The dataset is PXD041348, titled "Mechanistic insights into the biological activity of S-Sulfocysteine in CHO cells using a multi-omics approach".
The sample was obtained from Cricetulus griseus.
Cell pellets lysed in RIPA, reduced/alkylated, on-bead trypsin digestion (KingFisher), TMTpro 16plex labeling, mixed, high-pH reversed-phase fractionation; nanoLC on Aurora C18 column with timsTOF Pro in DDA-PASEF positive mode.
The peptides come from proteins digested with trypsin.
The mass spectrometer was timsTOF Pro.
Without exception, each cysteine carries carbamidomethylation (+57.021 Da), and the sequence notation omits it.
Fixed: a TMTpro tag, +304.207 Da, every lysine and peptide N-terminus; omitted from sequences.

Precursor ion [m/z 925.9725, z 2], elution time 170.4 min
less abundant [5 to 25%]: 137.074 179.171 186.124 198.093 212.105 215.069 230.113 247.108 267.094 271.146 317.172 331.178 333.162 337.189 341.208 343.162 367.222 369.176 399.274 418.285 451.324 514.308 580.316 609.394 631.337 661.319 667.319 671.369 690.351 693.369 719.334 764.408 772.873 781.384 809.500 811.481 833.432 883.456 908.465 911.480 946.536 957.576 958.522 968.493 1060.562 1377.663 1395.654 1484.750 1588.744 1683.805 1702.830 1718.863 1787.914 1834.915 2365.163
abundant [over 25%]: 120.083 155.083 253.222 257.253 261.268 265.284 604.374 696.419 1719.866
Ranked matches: {"IWCFGPDGTGPNIL": 0.99}
Mods: only the fixed ones; Molecular formula: C79[13C]7H128N18[15N]2O23S; Theoretical neutral mass: 1849.9357 Da; Precursor error: -2.9 ppm; Explained intensity: 22%; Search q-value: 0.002; Observed mass: 1849.930 Da; Termini: one end was not made by the enzyme; Residues whose order the peaks leave open: I1-W2, P6-D7, G8-G10, P11-I13
Ion assignments:
120.083	immonium F
604.374	b2
671.369	y7
764.408	b3
883.456	y9
911.480	b4
968.493	b5
1377.663	b10-18
1395.654	b10
1588.744	b12-18
1702.830	b13-17
1719.866	b13